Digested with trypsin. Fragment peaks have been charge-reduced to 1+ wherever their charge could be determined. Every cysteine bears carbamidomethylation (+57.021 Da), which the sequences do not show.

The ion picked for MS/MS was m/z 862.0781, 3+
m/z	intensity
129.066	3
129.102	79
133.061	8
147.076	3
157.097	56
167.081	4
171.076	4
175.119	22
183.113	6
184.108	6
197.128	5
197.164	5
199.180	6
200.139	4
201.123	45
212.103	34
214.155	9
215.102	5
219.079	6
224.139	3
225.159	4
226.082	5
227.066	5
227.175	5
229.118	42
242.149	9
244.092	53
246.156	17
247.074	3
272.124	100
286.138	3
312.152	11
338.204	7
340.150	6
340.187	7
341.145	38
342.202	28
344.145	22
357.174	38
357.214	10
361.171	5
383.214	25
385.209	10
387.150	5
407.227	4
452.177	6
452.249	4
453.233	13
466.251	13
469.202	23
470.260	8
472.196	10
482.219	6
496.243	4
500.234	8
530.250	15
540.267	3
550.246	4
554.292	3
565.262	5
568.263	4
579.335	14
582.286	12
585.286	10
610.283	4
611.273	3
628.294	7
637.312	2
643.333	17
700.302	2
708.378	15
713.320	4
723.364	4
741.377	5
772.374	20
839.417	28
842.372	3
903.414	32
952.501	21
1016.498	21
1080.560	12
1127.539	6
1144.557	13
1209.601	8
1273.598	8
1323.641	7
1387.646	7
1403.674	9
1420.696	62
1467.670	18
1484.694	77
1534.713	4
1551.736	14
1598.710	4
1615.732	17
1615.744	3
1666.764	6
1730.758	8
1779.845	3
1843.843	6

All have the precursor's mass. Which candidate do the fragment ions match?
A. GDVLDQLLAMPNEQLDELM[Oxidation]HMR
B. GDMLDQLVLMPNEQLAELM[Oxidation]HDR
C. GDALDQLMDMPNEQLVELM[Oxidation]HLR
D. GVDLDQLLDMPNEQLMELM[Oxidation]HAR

D, namely GVDLDQLLDMPNEQLMELM[Oxidation]HAR. Looking at matched b and y ions, we get 8 for A, 1 for B, 4 for C and 21 for D.

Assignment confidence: 0.99
Peak labels:
| m/z | ion |
|---|---|
| 175.119 | y1 +R |
| 246.156 | y2 +A |
| 383.214 | y3 +H |
| 530.250 | y4 +M[Oxidation] |
| 643.333 | y5 +L |
| 772.374 | y6 +E |
| 903.414 | y7 +M |
| 1016.498 | y8 +L |
| 1144.557 | y9 +Q |
| 1273.598 | y10 +E |
| 1387.646 | y11 +N |
| 1484.694 | y12 +P |
| 1615.744 | y13 +M |
| 1730.758 | y14 +D |
| 1843.843 | y15 +L |
| 157.097 | b2 +GV |
| 272.124 | b3 +D |
| 385.209 | b4 +L |
| 500.234 | b5 +D |
| 628.294 | b6 +Q |
| 741.377 | b7 +L |
| 466.251 | y4-CH4SO |
| 579.335 | y5-CH4SO |
| 708.378 | y6-CH4SO |
| 839.417 | y7-CH4SO |
| 952.501 | y8-CH4SO |
| 1080.560 | y9-CH4SO |
| 1127.539 | y9-NH3 |
| 1209.601 | y10-CH4SO |
| 1323.641 | y11-CH4SO |
| 1420.696 | y12-CH4SO |
| 1467.670 | y12-NH3 |
| 1551.736 | y13-CH4SO |
| 1598.710 | y13-NH3 |
| 1666.764 | y14-CH4SO |
| 1779.845 | y15-CH4SO |
| 482.219 | b5-H2O |
| 610.283 | b6-H2O |
| 611.273 | b6-NH3 |
| 723.364 | b7-H2O |
| 129.102 | a2 |
| 357.214 | a4 |
| 184.108 | internal PN-CO |
| 199.180 | internal LL-CO |
| 201.123 | internal DL-CO |
| 212.103 | internal PN |
| 214.155 | internal QL-CO |
| 215.102 | internal VD |
| 219.079 | internal DM-CO |
| 227.175 | internal LL |
| 229.118 | internal DL |
| 242.149 | internal QL |
| 244.092 | internal DQ |
| 247.074 | internal DM |
| 341.145 | internal PNE |
| 342.202 | internal LLD |
| 344.145 | internal DLD |
| 357.174 | internal LDQ |
| 469.202 | internal PNEQ |
| 470.260 | internal LDQL |
| 582.286 | internal PNEQL |